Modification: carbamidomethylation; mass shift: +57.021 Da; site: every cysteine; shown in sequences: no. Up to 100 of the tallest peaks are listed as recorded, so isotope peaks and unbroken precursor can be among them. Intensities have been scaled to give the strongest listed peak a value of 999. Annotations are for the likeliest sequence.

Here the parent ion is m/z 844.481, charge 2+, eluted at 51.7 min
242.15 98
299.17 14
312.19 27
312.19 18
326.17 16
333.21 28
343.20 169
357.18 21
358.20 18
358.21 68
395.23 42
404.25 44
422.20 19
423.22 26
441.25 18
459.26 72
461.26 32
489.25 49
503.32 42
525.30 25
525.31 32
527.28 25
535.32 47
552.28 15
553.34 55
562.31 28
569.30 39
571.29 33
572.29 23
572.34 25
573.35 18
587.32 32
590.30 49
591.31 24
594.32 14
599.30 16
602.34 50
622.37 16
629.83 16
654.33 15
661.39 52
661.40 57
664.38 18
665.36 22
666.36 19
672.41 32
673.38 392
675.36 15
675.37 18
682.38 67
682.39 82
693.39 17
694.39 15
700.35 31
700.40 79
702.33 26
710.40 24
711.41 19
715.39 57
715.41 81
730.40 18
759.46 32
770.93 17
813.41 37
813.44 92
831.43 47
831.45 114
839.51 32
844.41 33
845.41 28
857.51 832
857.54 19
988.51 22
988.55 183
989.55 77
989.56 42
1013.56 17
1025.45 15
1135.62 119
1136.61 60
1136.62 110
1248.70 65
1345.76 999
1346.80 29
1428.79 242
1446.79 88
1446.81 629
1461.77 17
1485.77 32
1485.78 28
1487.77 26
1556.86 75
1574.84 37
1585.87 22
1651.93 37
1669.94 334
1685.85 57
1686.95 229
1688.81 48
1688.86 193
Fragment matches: 333.21 y3 +SVK | 404.25 y4 +A | 503.32 y5 +V | 661.39 y7 +GT | 857.51 y9 +PV | 988.55 y10 +M | 1135.62 y11 +F | 1248.70 y12 +I | 1345.76 y13 +P | 673.38 y13++ | 1446.81 y14 +T | 1574.84 y15 +Q | 242.15 b2 +IQ | 343.20 b3 +T | 553.34 b5 +PI | 700.40 b6 +F | 831.45 b7 +M | 839.51 y9-H2O | 664.38 y13-H2O++ | 1428.79 y14-H2O | 715.39 y14-NH3++ | 1556.86 y15-H2O | 326.17 b3-NH3 | 423.22 b4-NH3 | 535.32 b5-H2O | 682.39 b6-H2O | 813.44 b7-H2O | 672.41 a6 | 312.19 int(TPI) | 358.21 int(PIF) | 459.26 int(TPIF) | 489.25 int(PIFM) | 525.31 int(PVGTVA) | 989.55 y10 isotope | 1136.62 y11 isotope
Possible sequences: {"IQTPIFMPVGTVASVK": "confident"}
Mods: none; Share of listed intensity explained: 66%; Bond coverage: 11 of 15; From protein: Queuine tRNA-ribosyltransferase (tgt, A0A3M7TC84); Species: Chryseobacterium nematophagum; Residues the ladder does not order: P8-V9, G10-T11, S14-K16

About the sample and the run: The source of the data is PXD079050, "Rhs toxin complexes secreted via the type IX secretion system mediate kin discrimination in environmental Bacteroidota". Material from Chryseobacterium nematophagum was analysed. Conditions of this sample: material: culture supernatant (secreted proteins); time: overnight culture; extract: TCA precipitation. Digestion was done with trypsin. Spectra from timsTOF HT.